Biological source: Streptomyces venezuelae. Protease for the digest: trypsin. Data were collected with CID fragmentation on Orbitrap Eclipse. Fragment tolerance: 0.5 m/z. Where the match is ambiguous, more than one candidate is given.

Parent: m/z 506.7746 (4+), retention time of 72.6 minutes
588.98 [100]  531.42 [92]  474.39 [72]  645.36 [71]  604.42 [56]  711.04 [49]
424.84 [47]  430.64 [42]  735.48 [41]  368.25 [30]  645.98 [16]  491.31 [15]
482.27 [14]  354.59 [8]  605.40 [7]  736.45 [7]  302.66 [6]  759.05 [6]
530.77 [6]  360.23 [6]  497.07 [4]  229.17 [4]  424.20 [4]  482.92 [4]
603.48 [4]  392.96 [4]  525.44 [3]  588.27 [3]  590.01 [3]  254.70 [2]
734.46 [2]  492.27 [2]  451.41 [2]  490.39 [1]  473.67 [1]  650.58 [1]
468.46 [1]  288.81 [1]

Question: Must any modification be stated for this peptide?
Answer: Yes. Mods: a TMTpro tag on the N-terminus and a TMTpro tag on K13.

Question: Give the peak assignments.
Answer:
451.41  y1
254.70  y2++
588.98  y8++
645.36  y9++
430.64  y9+++
711.04  y10++
491.31  b2
604.42  b3
735.48  b4
482.27  b6++
492.27  b2 M+1
605.40  b3 M+1
736.45  b4 M+1

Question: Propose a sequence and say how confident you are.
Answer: [+304.2071]-DAIMIDPGHDFGK[+304.2071] (confident)

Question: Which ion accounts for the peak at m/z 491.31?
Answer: The m/z 491.31 peak is b2, meaning the first 2 residues (DA), charge 1+.

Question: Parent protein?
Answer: Dihydropteroate synthase (folP, A0A5P2AT08), residues 180 to 192.

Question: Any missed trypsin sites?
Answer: None were missed.